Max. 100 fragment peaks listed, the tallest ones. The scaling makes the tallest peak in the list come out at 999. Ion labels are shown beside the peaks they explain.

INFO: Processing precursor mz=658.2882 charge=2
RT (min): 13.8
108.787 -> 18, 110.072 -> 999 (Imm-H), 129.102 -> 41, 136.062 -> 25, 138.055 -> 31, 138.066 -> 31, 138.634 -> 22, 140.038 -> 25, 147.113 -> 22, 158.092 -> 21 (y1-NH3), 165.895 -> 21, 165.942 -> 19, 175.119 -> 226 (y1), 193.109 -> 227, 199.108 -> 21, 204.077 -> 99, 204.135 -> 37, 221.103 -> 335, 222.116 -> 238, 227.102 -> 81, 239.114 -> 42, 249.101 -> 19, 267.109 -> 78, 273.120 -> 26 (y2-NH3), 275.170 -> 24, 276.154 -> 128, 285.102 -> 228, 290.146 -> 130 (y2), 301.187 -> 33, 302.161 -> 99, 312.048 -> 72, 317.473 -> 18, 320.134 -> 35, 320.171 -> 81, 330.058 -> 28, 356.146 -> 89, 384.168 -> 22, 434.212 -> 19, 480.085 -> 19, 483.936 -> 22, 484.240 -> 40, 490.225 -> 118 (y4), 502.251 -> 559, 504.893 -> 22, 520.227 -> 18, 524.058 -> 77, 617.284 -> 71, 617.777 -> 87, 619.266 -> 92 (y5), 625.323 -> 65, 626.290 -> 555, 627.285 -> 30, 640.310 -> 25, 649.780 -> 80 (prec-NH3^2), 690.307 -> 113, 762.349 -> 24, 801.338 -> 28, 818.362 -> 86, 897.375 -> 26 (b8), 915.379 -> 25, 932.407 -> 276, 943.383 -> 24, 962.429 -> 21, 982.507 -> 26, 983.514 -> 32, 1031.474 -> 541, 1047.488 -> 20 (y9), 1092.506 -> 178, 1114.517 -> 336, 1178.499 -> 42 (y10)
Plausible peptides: {"HMVNQSEAEDR": "99%"}
Bonds covered: 7 of 10

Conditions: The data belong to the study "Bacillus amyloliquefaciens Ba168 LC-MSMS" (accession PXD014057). The origin of the sample is Bacillus amyloliquefaciens. Sample conditions: strain: Ba168 (CGMCC 6462); material: culture supernatant proteins; medium: inorganic nitrogen medium (glucose, ammonium sulfate); time: 72 h; extract: ammonium sulfate precipitate, tryptic digest. For digestion, trypsin was used. Recorded on Q Exactive.